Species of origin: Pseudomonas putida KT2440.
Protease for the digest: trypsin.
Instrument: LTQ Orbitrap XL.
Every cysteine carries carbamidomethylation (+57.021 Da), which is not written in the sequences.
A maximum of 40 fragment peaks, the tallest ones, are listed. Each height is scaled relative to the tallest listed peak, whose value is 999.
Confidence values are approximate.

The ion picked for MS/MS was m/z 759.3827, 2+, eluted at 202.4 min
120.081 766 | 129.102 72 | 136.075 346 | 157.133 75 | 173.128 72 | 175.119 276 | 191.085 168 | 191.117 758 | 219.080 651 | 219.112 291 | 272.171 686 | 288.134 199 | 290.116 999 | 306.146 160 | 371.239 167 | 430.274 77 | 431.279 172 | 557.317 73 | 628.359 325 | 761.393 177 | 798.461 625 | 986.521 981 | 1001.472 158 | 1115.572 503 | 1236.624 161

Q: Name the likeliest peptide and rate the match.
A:
1) SMALEGMGIAWVPR | almost certain, 99%

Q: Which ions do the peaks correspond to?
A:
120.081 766 ? | 129.102 72 ? | 136.075 346 ? | 157.133 75 ? | 173.128 72 ? | 175.119 276 y1+ | 191.085 168 a2+ | 191.117 758 ? | 219.080 651 b2+ | 219.112 291 ? | 272.171 686 y2+ | 288.134 199 ? | 290.116 999 b3+ | 306.146 160 ? | 371.239 167 y3+ | 430.274 77 ? | 431.279 172 ? | 557.317 73 y4+ | 628.359 325 y5+ | 761.393 177 ? | 798.461 625 y7+ | 986.521 981 y9+ | 1001.472 158 ? | 1115.572 503 y10+ | 1236.624 161 ?

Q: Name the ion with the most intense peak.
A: The ion b3+ gives the peak at m/z 290.116; it corresponds to the first 3 residues (SMA), charge 1+.

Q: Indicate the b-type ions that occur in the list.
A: b2 and b3.

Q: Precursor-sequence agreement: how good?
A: Using the theoretical m/z of 759.3838, one obtains an error of -1.4 ppm.